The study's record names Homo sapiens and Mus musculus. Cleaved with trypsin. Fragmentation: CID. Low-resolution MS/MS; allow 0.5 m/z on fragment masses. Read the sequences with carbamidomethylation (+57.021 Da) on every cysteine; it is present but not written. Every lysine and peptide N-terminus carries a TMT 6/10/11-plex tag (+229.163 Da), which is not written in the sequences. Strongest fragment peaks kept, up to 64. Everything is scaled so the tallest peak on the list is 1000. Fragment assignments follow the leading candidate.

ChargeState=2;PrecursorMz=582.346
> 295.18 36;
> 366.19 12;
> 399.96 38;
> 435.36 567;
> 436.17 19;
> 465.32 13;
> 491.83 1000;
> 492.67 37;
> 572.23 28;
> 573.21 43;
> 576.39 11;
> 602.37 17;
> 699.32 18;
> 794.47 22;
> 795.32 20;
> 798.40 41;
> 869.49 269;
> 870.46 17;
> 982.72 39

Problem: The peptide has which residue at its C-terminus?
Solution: Tyrosine [Y].

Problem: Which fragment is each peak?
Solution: b7+ 869.49, precursor-H2O++ 573.21, b6+ 798.40, b8+ 982.72, y2+ 295.18, b5+ 699.32, b7+ isotope 870.46, y3+ 366.19

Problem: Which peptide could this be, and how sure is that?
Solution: AVLGEVALY
Confidence: 99%
Close rivals: none